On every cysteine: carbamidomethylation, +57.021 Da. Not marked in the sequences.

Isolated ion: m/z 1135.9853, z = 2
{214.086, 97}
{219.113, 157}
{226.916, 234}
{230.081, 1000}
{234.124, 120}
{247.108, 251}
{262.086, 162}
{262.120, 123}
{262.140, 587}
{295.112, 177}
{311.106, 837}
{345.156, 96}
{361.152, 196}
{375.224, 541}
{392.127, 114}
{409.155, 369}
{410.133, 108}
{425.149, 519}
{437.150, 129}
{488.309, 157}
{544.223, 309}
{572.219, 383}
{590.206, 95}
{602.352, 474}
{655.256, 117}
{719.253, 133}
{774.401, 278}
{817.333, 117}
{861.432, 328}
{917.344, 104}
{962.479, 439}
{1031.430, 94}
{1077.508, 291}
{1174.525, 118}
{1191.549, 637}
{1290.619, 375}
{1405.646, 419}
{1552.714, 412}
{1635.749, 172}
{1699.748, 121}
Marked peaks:
262.140: y2
375.224: y3
488.309: y4
602.352: y5
774.401: y7
861.432: y8
962.479: y9
1077.508: y10
1191.549: y11
1290.619: y12
1405.646: y13
1552.714: y14
1699.748: y15
311.106: b2
425.149: b3
572.219: b4
719.253: b5
1174.525: y11-17
1635.749: y15-64
247.108: b2-64
361.152: b3-64
655.256: b5-64
544.223: a4
234.124: internal NF-28
262.086: internal M(ox)N
262.120: internal NF
295.112: internal FM(ox)
409.155: internal M(ox)NF
Top hit: YM(ox)NFM(ox)FDVNDTSGDNIIDK - 99%
Modifications: oxidation on M2 and oxidation on M5; Calculated monoisotopic mass: 2269.9508 Da; Precursor error: +2.3 ppm; Cleavages seen: 15 of 18; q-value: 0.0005; Stretches of unproven order: Y1-M2, G13-D14, D18-K19

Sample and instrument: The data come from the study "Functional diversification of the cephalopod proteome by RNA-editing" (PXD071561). The origin of the sample is Doryteuthis pealeii. The peptides come from proteins digested with trypsin. Run on Orbitrap Exploris 480, fragmented with HCD.